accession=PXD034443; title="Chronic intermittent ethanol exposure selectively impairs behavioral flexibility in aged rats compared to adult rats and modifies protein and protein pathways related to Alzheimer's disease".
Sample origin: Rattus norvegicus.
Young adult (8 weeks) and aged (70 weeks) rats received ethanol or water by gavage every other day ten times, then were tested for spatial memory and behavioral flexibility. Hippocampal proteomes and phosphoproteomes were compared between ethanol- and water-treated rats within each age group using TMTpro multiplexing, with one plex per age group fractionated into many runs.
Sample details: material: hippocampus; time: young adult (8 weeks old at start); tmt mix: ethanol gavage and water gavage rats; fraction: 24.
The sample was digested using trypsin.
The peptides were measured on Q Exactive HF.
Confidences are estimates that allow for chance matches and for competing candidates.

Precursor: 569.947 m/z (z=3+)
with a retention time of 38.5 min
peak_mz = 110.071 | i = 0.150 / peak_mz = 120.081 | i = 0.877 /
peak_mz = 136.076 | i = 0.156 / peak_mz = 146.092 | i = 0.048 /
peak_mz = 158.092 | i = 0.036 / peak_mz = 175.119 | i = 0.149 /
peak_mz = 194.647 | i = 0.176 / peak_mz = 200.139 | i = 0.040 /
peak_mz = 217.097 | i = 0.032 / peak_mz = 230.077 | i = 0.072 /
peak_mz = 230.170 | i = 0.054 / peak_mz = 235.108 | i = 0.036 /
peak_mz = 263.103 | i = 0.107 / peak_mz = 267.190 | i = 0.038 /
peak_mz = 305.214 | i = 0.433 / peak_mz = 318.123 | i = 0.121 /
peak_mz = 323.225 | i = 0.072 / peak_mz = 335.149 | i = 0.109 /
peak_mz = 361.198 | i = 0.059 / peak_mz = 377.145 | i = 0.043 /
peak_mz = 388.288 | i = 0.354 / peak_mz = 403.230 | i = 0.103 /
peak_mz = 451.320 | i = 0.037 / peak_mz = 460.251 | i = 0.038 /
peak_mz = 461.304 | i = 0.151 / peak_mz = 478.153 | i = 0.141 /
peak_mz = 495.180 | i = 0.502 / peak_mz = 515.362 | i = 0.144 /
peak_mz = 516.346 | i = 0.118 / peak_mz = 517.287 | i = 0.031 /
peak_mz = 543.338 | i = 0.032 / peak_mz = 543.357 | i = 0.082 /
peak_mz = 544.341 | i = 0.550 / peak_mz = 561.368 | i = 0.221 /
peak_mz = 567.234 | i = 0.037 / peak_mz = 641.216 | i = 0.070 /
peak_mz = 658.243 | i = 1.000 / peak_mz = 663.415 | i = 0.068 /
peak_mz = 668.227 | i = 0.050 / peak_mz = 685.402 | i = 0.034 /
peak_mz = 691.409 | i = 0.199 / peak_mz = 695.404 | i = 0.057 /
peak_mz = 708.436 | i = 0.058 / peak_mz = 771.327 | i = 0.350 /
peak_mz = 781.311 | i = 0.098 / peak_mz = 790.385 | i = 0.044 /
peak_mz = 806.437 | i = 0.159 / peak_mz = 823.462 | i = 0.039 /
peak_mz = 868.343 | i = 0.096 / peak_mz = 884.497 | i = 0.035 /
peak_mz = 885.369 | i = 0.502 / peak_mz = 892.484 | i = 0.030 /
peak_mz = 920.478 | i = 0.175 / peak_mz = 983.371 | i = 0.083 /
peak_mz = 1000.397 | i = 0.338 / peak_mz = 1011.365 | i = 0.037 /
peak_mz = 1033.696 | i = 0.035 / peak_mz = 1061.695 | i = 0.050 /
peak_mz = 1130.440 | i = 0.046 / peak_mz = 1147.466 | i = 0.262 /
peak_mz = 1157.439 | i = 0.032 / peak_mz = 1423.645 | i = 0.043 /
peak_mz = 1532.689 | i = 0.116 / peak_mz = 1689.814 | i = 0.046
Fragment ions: y1 +R at 175.119; y2 +C(+57.02) at 335.149; y3 +C(+57.02) at 495.180; y4 +Y at 658.243; y5 +L at 771.327; y6 +N at 885.369; y7 +D at 1000.397; y8 +F at 1147.466; y9²⁺ +K(+304.21) at 790.385; b2 +QK(+304.21) at 561.368; b3 +F at 708.436; b4 +D at 823.462; y1-NH3 at 158.092; y2-NH3 at 318.123; y3-NH3 at 478.153; y4-NH3 at 641.216; y6-NH3 at 868.343; y7-NH3 at 983.371; y8-NH3 at 1130.440; b2-H2O at 543.357; b2-NH3 at 544.341; b3-NH3 at 691.409; b4-NH3 at 806.437; b4-H2O²⁺ at 403.230; b5-NH3 at 920.478; b5-H2O²⁺ at 460.251; b6-NH3²⁺ at 517.287; internal-DN at 230.077; internal-FD-CO at 235.108; internal-FD at 263.103; internal-FDN at 377.145; internal-K(+304.21)FD at 695.404; imm(F) at 120.081; imm(Y) at 136.076; cleaved tag at 305.214
Leading candidate: QK(+304.21)FDNLYC(+57.02)C(+57.02)R (prob. 0.99)
Molecular formula: C67[13C]7H115N19[15N]2O21S2
Intensity explained: 77%
Bond coverage: 9 of 9
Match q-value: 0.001
Neutral mass: 1706.819 Da